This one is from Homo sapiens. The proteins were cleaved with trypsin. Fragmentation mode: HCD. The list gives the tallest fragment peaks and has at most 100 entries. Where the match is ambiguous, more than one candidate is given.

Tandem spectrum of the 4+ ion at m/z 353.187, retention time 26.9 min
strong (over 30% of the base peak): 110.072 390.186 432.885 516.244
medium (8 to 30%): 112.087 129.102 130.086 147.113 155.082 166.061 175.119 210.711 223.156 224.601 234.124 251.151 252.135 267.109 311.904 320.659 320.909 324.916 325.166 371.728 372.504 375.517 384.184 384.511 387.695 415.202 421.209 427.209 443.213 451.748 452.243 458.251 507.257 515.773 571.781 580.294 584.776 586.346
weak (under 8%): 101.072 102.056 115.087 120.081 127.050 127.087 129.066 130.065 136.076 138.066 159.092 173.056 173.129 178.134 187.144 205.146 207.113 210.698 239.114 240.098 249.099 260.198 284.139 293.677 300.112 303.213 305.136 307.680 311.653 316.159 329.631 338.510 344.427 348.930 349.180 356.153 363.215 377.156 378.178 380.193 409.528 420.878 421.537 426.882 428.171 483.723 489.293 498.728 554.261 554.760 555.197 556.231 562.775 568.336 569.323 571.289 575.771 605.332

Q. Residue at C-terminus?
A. Lysine, written K.

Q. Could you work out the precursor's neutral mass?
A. 1408.719 Da, obtained as 4 × (m/z − 1.00728).

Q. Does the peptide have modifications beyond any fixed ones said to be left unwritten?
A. Yes, it carries carbamidomethylation on C5.

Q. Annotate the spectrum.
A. {"147.113": "y1 +K", "303.213": "y2 +R", "489.293": "y3 +W", "586.346": "y4 +P", "293.677": "y4^2", "371.728": "y5^2 +R", "515.773": "y7^2 +QC[Carbamidomethyl]", "580.294": "y8^2 +E", "432.885": "y9^3 +H", "324.916": "y9^4", "251.151": "b2 +LH", "380.193": "b3 +E", "554.261": "b8^2", "129.102": "y1-H2O", "130.086": "y1-NH3", "568.336": "y4-H2O", "569.323": "y4-NH3", "363.215": "y5-NH3^2", "507.257": "y7-NH3^2", "571.289": "y8-H2O^2", "571.781": "y8-NH3^2", "223.156": "a2", "348.930": "p-NH3^4", "239.114": "HE-CO internal", "249.099": "HE-H2O internal", "267.109": "HE internal", "284.139": "PW internal", "555.197": "HEQC[Carbamidomethyl] internal", "101.072": "imm. Q", "102.056": "imm. E", "110.072": "imm. H", "112.087": "imm. R-NH3", "159.092": "imm. W", "325.166": "y9^4 isotope", "349.180": "p-NH3^4 isotope", "554.760": "b8^2 isotope"}

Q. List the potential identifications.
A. {"LHEQC[Carbamidomethyl]RPWRK": 0.99}